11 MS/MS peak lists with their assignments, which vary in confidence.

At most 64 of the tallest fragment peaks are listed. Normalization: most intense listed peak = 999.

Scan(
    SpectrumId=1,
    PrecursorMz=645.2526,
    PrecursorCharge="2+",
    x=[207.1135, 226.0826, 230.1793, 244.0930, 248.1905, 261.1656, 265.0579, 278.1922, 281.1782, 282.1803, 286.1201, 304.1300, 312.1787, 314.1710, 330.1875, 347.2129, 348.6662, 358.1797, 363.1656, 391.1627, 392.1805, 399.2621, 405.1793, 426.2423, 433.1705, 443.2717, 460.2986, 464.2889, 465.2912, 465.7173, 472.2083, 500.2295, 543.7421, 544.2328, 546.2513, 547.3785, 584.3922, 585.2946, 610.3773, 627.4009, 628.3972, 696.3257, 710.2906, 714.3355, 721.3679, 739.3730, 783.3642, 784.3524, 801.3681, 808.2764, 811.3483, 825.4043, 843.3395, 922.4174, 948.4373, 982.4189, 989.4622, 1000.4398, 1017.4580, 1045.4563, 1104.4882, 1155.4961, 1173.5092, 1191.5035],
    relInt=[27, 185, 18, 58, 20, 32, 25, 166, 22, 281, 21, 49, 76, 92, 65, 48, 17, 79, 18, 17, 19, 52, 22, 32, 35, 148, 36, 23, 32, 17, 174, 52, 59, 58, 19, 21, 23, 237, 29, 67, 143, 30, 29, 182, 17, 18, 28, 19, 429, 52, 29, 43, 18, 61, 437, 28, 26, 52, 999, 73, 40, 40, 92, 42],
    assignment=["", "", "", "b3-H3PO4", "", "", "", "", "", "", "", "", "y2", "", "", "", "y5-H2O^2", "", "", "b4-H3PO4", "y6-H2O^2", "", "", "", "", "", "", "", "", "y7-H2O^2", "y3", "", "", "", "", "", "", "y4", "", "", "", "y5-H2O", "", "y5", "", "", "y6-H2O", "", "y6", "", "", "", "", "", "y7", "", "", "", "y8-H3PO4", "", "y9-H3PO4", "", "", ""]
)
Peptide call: SSS[Phospho]FSELC[Carbamidomethyl]HR
Reliability: 70%
Could also be: SS[Phospho]SFSELC[Carbamidomethyl]HR 15%; S[Phospho]SSFSELC[Carbamidomethyl]HR 15%
Measured neutral mass: 1288.491 Da

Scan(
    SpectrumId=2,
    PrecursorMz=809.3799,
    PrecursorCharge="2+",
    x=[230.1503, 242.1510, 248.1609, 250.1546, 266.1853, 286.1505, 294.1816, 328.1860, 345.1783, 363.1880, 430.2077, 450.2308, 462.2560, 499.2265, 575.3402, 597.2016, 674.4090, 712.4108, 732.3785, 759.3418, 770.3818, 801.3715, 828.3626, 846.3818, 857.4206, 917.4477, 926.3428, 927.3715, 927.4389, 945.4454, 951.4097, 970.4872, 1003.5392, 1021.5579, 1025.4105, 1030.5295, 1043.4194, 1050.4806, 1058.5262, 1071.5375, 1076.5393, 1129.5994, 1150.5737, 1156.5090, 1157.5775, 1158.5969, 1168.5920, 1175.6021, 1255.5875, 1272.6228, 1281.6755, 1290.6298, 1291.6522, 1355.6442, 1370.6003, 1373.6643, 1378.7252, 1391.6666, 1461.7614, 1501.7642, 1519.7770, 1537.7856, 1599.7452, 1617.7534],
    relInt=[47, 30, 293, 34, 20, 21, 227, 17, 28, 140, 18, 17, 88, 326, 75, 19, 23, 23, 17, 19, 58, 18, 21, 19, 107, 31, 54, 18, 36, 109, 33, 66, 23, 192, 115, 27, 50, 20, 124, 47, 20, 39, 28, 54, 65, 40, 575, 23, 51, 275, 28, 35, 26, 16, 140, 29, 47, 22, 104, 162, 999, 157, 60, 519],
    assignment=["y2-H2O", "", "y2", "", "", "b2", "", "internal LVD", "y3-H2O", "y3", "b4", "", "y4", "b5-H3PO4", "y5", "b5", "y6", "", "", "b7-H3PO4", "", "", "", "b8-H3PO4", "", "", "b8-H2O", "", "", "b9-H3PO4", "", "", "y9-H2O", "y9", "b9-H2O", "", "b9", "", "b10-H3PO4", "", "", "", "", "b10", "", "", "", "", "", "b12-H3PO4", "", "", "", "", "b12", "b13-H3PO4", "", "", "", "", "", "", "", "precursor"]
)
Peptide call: RESGS[Phospho]PYSVLVDTK
Reliability: 98%
Measured neutral mass: 1616.745 Da

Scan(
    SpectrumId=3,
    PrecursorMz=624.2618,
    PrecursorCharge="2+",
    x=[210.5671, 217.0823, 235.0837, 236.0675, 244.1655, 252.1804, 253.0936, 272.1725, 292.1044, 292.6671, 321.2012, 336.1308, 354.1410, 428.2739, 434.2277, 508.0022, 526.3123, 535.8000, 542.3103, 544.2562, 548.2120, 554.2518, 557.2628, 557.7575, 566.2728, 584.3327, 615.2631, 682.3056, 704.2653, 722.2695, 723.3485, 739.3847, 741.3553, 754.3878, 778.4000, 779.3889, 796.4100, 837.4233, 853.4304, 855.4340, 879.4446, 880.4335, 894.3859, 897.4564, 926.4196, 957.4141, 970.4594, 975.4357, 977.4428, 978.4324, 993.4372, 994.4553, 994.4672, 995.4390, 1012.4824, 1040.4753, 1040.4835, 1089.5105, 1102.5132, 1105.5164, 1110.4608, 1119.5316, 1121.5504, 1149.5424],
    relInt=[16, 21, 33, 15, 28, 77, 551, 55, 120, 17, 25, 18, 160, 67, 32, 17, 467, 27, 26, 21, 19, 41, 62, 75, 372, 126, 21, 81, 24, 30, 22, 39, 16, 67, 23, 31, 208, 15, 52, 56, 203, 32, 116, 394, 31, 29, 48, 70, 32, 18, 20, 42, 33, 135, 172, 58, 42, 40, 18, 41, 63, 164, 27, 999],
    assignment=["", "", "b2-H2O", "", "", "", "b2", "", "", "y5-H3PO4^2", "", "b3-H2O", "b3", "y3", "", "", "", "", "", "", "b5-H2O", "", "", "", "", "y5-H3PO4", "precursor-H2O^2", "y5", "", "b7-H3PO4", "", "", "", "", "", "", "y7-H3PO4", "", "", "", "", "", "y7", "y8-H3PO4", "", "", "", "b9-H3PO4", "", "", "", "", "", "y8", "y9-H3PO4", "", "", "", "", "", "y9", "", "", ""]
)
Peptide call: HDTPDSS[Phospho]PRR
Reliability: 65%
Could also be: HDTPDS[Phospho]SPRR 30%
Measured neutral mass: 1246.509 Da

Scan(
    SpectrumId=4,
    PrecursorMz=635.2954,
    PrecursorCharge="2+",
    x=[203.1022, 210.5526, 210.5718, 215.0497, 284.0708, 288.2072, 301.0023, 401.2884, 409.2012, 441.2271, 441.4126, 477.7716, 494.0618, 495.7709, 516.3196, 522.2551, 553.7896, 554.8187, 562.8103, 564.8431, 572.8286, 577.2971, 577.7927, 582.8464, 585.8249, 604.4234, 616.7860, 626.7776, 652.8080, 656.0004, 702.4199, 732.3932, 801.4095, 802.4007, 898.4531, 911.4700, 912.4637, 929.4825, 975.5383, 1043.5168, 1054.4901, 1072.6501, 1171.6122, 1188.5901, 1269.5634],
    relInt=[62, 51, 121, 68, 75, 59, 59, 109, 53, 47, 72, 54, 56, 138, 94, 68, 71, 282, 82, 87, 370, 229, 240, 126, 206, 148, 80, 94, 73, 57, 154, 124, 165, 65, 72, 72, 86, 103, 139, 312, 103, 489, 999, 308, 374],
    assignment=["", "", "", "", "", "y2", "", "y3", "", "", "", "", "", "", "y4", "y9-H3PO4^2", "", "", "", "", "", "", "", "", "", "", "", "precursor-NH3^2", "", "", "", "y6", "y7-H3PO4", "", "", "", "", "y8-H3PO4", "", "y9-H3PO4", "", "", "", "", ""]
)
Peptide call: KNQS[Phospho]SEDILR
Reliability: 95%
Measured neutral mass: 1268.576 Da

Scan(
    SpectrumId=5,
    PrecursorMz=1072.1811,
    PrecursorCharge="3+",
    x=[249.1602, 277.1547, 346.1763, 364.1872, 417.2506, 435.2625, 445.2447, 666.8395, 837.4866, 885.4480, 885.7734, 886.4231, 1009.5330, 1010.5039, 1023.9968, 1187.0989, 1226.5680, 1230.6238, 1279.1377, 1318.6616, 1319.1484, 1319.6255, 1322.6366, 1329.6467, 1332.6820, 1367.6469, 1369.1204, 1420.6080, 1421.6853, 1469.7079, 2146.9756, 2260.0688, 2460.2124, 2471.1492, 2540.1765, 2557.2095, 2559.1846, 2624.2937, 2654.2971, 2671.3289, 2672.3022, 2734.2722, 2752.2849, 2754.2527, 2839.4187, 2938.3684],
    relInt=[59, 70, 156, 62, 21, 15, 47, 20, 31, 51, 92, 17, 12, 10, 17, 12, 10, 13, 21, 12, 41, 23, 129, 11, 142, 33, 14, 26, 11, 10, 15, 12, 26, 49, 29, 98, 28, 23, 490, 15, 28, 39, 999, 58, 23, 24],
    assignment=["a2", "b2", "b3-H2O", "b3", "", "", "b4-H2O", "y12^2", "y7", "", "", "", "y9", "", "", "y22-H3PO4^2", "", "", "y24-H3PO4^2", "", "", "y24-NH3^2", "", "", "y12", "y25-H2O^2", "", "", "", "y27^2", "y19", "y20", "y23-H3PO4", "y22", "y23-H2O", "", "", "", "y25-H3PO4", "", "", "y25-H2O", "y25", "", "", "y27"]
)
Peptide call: YLSVPPSPNISTSESRS[Phospho]PPEGDTTLFLSR
Reliability: 50%
Could also be: YLSVPPSPNISTSES[Phospho]RSPPEGDTTLFLSR 10%; YLSVPPSPNISTS[Phospho]ESRSPPEGDTTLFLSR 10%; YLSVPPSPNIS[Phospho]TSESRSPPEGDTTLFLSR 10%
Measured neutral mass: 3213.521 Da

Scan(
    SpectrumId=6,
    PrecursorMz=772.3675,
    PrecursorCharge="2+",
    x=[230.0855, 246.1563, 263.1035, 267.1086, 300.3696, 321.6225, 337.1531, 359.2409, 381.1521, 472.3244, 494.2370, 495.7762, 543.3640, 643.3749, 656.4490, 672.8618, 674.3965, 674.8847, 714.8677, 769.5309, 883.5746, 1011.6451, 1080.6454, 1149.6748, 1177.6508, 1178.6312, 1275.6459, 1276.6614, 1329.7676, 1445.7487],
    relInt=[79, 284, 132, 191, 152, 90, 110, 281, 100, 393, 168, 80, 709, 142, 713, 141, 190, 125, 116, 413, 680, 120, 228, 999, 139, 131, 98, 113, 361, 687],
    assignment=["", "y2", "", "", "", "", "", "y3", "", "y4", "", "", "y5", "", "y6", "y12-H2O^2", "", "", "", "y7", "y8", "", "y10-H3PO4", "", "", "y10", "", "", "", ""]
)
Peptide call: T[Phospho]PSS[Phospho]QNLLALLAR
Reliability: 70%
Could also be: TPS[Phospho]S[Phospho]QNLLALLAR 25%
Measured neutral mass: 1542.720 Da

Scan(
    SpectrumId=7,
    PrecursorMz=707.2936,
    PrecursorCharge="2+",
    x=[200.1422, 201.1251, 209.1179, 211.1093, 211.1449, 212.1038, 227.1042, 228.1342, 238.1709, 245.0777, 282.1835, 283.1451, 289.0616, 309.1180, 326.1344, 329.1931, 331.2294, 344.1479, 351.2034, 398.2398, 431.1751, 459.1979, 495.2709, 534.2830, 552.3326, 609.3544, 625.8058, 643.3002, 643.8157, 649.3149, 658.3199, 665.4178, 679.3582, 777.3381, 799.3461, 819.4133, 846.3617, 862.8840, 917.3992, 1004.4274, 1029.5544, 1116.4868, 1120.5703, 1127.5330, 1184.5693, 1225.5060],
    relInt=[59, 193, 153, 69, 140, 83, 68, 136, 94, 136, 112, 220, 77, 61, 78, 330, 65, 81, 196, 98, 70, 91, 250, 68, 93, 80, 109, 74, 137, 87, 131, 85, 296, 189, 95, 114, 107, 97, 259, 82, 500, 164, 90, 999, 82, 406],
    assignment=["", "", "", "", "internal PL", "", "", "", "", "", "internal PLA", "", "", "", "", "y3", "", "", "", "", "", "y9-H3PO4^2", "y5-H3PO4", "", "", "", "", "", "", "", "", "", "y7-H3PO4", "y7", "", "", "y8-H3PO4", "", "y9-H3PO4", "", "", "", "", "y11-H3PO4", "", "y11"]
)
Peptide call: STPLAS[Phospho]PSPS[Phospho]PGR
Reliability: 85%
Could also be: STPLAS[Phospho]PS[Phospho]PSPGR 10%
Measured neutral mass: 1412.573 Da

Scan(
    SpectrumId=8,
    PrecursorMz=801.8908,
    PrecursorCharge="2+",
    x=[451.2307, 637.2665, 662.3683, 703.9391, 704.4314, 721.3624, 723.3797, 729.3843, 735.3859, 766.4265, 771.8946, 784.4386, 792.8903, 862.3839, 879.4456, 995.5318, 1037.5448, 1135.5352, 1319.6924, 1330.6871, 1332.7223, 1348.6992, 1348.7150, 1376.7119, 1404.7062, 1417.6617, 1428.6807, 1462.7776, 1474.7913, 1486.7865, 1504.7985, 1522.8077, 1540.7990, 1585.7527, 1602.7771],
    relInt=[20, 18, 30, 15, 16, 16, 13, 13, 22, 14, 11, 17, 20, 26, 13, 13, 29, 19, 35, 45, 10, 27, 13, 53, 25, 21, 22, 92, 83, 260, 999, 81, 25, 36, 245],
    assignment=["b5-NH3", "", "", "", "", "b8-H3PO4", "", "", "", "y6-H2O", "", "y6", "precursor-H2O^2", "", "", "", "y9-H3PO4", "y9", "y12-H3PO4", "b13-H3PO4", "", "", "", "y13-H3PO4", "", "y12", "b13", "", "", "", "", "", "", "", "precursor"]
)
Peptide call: KGPGQPSS[Phospho]PQRLDR
Reliability: 75%
Could also be: KGPGQPS[Phospho]SPQRLDR 15%
Measured neutral mass: 1601.767 Da

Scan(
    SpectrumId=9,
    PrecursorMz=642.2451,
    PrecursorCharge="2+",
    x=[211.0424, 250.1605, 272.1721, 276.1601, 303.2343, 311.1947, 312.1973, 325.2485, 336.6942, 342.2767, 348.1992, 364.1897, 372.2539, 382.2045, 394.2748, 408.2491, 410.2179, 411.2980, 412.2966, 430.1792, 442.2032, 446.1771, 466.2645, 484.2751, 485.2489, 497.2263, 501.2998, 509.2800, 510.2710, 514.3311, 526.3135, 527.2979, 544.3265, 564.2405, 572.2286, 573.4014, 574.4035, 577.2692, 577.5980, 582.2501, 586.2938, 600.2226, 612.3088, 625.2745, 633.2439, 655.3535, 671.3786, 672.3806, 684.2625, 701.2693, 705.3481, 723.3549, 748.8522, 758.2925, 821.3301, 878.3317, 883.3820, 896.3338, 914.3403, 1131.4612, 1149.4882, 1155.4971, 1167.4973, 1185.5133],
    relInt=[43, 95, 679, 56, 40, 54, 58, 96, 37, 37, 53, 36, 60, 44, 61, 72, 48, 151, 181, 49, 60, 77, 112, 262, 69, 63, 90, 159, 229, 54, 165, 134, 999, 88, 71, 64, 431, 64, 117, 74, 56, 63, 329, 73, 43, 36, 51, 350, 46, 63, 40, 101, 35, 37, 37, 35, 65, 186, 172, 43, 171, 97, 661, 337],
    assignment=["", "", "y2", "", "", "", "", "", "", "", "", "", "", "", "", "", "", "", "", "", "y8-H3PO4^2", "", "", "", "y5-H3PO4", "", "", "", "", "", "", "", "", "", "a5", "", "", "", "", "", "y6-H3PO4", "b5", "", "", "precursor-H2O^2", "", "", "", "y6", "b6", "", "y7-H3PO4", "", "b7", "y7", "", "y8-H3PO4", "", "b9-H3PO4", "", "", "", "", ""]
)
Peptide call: SSQC[Carbamidomethyl]HTGSS[Phospho]PR
Reliability: 95%
Measured neutral mass: 1282.476 Da

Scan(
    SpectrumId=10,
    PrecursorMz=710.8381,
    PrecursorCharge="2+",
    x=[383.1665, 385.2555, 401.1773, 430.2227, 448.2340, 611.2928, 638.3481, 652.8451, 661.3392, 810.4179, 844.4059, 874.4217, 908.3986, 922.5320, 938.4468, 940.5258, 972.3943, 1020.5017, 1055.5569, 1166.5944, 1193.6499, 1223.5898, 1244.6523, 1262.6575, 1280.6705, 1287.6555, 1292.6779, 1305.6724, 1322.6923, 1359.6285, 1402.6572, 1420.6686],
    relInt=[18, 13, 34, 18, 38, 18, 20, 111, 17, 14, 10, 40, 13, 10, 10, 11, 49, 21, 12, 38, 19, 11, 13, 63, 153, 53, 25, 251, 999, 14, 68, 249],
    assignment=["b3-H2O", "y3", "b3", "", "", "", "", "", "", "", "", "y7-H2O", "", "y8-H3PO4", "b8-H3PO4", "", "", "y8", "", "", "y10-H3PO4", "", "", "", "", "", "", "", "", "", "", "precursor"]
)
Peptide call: ERDQRPSS[Phospho]PIR
Reliability: 75%
Could also be: ERDQRPS[Phospho]SPIR 15%
Measured neutral mass: 1419.662 Da

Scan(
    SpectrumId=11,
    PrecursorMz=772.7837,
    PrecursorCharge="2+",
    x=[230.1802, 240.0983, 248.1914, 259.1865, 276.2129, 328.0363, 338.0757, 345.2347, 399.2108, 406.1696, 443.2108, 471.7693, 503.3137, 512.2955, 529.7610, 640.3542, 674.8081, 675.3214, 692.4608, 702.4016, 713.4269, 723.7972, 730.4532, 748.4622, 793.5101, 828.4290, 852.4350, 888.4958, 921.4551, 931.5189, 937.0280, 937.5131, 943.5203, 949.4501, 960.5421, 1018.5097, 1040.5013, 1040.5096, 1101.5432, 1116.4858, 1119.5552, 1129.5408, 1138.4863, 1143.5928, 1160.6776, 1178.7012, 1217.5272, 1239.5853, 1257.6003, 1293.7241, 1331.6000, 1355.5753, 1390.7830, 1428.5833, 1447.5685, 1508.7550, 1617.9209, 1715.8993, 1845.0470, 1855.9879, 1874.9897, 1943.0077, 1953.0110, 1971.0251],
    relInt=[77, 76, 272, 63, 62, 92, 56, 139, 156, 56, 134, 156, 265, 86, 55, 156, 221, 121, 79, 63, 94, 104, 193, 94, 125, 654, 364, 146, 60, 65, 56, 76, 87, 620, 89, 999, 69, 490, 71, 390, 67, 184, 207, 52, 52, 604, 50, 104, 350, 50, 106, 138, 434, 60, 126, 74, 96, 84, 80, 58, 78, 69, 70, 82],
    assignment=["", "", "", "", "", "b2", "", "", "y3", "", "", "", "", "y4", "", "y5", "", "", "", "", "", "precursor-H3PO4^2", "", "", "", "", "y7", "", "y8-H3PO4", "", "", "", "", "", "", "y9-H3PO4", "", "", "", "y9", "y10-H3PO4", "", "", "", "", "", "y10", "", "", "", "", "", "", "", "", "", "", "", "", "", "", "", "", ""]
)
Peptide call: S[Phospho]C[Carbamidomethyl]TPS[Phospho]PDQISHR
Reliability: 98%
Measured neutral mass: 1543.553 Da

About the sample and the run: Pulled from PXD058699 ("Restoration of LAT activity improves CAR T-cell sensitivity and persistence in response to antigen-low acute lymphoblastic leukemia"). The sample material stems from Homo sapiens. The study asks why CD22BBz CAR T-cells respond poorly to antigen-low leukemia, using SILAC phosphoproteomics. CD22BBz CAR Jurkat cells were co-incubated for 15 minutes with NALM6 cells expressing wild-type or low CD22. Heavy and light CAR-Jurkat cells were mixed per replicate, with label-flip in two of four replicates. Proteolytic enzyme: trypsin. The data come from Q Exactive HF-X. Processing: isotope clusters collapsed and converted to charge 1; other peaks left as measured.